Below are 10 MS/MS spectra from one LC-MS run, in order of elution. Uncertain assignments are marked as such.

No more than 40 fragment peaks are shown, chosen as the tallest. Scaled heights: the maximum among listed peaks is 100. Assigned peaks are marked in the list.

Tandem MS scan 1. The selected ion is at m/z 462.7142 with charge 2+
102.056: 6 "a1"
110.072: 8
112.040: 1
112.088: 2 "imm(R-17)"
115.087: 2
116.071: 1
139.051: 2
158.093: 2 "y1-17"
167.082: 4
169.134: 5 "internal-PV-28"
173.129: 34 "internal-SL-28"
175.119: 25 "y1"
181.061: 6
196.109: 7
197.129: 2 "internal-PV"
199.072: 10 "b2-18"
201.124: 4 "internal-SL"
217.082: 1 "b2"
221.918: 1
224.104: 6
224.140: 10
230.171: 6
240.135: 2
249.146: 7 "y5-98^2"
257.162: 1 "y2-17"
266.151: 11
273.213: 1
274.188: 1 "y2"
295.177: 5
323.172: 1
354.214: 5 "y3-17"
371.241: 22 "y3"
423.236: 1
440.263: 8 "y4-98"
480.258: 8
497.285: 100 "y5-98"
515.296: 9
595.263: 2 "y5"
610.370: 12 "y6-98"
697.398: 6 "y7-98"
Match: (ac)-SSLGS(ph)PVR
Confidence in the match: 99%
PTMs: acetylation on the N-terminus and phosphorylation on S5 | Chemical formula: C35H62N11O16P | Calculated monoisotopic mass: 923.4114 Da | Bond coverage: 5 of 7 | From protein: Ras-related protein Rab-40B (Rab40b, Q8VHP8) | Residues the ladder does not order: S1-S2, G4-S5

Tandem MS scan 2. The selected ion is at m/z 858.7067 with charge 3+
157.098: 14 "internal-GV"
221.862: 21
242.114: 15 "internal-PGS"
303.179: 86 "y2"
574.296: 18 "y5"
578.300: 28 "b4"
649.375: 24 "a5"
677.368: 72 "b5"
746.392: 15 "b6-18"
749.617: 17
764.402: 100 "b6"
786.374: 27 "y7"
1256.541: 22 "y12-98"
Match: (tmt)-SSSSVSPSSNAPGSC(cam)S(ph)PDGVDQR
Confidence in the match: 70%
Not ruled out: (tmt)-SSSSVSPSSNAPGS(ph)C(cam)SPDGVDQR (confidence 15%)
From protein: Tyrosine-protein phosphatase non-receptor type 3 (Ptpn3, A2ALK8)

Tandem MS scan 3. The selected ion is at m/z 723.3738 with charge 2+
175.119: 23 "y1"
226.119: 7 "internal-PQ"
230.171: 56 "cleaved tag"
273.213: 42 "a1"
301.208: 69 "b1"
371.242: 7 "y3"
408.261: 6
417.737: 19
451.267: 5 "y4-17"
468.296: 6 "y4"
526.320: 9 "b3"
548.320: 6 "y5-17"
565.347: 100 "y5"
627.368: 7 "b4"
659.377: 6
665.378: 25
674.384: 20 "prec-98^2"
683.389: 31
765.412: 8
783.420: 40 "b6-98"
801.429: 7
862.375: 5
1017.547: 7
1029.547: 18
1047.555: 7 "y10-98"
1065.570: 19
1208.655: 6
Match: (tmt)-APQTSS(ph)PPPVR
Confidence in the match: 85%
Not ruled out: (tmt)-APQTS(ph)SPPPVR (confidence 15%)
PTMs: a TMT 6/10/11-plex tag on the N-terminus and phosphorylation on S6 | Chemical formula: C57[13C]4H102N16[15N]O21P | Calculated monoisotopic mass: 1444.7278 Da | Bond coverage: 7 of 10 | From protein: Serine/arginine repetitive matrix protein 1 (Srrm1, Q52KI8) | Residues the ladder does not order: P2-Q3, S5-S6, P9-V10

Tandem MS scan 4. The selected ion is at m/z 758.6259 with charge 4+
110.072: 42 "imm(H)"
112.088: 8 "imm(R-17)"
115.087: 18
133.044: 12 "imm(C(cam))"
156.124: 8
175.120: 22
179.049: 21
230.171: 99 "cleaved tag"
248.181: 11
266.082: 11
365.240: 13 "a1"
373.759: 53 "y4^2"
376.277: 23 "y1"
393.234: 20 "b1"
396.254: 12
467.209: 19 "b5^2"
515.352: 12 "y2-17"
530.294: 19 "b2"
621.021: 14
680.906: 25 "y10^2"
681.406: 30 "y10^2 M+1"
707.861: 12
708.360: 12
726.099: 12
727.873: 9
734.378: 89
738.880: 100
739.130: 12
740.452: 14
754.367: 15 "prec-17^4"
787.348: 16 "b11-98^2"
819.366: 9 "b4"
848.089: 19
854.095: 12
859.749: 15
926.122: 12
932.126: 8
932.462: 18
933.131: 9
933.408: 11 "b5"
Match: (tmt)-YHC(cam)ENPASC(cam)RS(ph)PTLSTDTLRK(tmt)
Confidence in the match: 85%
PTMs: a TMT 6/10/11-plex tag on the N-terminus, carbamidomethylation on C3, carbamidomethylation on C9, phosphorylation on S11 and a TMT 6/10/11-plex tag on K21 | Chemical formula: C118[13C]8H206N35[15N]2O43PS2 | Calculated monoisotopic mass: 3030.4458 Da | Bond coverage: 7 of 20 | From protein: IQ motif and SEC7 domain-containing protein 3 (Iqsec3, Q3TES0) | Residues the ladder does not order: C3-E4, P6-S11, P12-D17, T18-R20

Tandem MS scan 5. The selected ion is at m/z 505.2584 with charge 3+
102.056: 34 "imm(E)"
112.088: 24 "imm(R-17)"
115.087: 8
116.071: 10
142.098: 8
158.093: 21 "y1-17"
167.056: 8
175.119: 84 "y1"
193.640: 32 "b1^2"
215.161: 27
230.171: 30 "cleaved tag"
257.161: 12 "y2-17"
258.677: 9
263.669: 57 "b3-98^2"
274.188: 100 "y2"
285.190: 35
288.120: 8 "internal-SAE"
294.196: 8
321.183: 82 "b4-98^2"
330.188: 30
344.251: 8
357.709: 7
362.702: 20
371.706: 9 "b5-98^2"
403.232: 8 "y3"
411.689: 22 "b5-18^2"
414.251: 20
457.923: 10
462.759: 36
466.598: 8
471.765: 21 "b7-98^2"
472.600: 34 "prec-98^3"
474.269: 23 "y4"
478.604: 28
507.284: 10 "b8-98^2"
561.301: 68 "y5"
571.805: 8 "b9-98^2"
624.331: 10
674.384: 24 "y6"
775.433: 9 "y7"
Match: (tmt)-RAS(ph)DTLSAEVR
Confidence in the match: 99%
PTMs: a TMT 6/10/11-plex tag on the N-terminus and phosphorylation on S3 | Chemical formula: C56[13C]4H106N18[15N]O24P | Calculated monoisotopic mass: 1512.7500 Da | Bond coverage: 8 of 10 | From protein: Spectrin beta chain (Sptbn4, Q8VIE5) | Residues the ladder does not order: A2-D4

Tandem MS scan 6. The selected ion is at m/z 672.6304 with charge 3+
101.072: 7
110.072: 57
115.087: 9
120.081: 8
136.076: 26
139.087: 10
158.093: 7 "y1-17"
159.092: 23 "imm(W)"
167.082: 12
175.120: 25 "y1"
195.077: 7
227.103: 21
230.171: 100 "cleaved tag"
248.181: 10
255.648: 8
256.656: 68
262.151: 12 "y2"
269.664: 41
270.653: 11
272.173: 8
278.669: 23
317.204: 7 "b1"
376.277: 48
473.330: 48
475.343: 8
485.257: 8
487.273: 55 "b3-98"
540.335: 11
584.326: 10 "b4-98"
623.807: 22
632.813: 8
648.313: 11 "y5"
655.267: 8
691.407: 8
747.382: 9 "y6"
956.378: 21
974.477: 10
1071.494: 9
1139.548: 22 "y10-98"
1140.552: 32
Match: (tmt)-STS(ph)PPPS(ph)PEVWAESR
Confidence in the match: 85%
Not ruled out: (tmt)-ST(ph)SPPPS(ph)PEVWAESR (confidence 15%)
PTMs: a TMT 6/10/11-plex tag on the N-terminus, phosphorylation on S3 and phosphorylation on S7 | Chemical formula: C79[13C]4H129N20[15N]O33P2 | Calculated monoisotopic mass: 2014.8641 Da | Bond coverage: 5 of 14 | From protein: Dematin (Dmtn, Q9WV69) | Residues the ladder does not order: T2-E9, W11-E13

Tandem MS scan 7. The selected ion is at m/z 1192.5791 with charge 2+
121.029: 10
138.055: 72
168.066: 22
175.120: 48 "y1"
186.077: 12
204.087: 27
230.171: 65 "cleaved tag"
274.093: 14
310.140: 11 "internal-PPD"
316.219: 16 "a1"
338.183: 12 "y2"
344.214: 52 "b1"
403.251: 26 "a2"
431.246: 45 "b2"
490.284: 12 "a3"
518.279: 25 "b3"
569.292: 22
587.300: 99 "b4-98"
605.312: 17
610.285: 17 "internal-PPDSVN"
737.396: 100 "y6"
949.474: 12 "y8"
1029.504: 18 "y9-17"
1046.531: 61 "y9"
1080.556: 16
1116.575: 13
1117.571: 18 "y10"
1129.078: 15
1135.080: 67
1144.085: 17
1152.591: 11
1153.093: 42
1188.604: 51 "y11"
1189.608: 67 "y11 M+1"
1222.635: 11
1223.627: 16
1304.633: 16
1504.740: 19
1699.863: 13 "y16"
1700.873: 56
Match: (tmt)-NSSS(ph)PVSLDAAPPDSVNVYR
Confidence in the match: 85%
Not ruled out: (tmt)-NSSSPVS(ph)LDAAPPDSVNVYR (confidence 15%)
PTMs: a TMT 6/10/11-plex tag on the N-terminus and phosphorylation on S4 | Chemical formula: C96[13C]4H160N26[15N]O38P | Calculated monoisotopic mass: 2383.1260 Da | Bond coverage: 11 of 19 | From protein: Ubiquitin carboxyl-terminal hydrolase 54 (Usp54, Q8BL06) | Residues the ladder does not order: P5-D9, P13-D14, S15-V18

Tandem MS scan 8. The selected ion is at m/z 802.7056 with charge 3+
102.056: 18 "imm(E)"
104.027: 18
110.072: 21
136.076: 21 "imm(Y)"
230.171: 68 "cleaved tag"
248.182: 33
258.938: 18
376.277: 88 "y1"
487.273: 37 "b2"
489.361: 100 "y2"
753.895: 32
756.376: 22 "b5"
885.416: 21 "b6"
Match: (tmt)-EQPGDEYSEEEES(ph)VLK(tmt)
Confidence in the match: 35%
Not ruled out: (tmt)-EQPGDEY(ph)SEEEESVLK(tmt) (confidence 25%); (tmt)-EQPGDEYS(ph)EEEESVLK(tmt) (confidence 25%)
From protein: Serine/threonine-protein kinase Nek1 (Nek1, P51954)

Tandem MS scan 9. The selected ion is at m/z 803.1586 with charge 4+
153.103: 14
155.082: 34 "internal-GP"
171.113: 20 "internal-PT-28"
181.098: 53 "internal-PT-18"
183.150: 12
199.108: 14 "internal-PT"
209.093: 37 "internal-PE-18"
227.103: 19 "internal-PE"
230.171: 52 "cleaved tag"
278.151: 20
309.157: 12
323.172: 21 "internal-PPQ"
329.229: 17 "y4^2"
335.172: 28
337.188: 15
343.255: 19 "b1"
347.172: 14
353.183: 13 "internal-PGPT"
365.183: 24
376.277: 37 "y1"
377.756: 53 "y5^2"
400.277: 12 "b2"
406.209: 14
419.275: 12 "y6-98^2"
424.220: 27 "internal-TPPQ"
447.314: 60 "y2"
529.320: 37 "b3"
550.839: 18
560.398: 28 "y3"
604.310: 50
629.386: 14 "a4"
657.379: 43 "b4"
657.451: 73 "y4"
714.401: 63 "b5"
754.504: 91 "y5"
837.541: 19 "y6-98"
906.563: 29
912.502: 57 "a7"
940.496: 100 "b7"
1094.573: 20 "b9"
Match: (tmt)-LGEQGPEPGPTPPQTPT(ph)PPST(ph)PPLAK(tmt)
Confidence in the match: 35%
Not ruled out: (tmt)-LGEQGPEPGPT(ph)PPQTPTPPST(ph)PPLAK(tmt) (confidence 30%); (tmt)-LGEQGPEPGPTPPQT(ph)PTPPST(ph)PPLAK(tmt) (confidence 20%)
From protein: Rho GTPase-activating protein 17 (Arhgap17, Q3UIA2)

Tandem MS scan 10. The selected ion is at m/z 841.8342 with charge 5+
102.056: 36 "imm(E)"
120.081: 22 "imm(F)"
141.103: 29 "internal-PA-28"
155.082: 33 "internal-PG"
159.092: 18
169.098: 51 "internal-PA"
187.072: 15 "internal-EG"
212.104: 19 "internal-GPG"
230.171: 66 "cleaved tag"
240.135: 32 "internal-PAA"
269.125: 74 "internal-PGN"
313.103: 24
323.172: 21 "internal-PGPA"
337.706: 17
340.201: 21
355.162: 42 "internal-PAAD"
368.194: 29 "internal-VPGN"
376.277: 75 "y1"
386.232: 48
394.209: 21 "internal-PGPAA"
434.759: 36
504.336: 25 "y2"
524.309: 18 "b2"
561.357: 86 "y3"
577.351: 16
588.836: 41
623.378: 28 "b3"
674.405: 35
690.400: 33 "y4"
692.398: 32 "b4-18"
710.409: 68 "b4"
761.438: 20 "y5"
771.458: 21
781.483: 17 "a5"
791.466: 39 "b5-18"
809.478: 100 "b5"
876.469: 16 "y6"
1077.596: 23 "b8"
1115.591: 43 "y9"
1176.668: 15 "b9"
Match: (tmt)-FFVSVPGNVLATLNGSVLDS(ph)PSEGPGPAAPAADAEGQK(tmt)
Confidence in the match: 50%
Not ruled out: (tmt)-FFVSVPGNVLAT(ph)LNGSVLDSPSEGPGPAAPAADAEGQK(tmt) (confidence 15%); (tmt)-FFVSVPGNVLATLNGS(ph)VLDSPSEGPGPAAPAADAEGQK(tmt) (confidence 15%); (tmt)-FFVSVPGNVLATLNGSVLDSPS(ph)EGPGPAAPAADAEGQK(tmt) (confidence 10%)

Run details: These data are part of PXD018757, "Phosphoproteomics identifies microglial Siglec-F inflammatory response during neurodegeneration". Source organism: Mus musculus. Sample conditions: method: TMT labelled, phosphopeptide enrichment, LC-MS/MS. Proteolysis: trypsin. For these spectra the fragmentation method was HCD.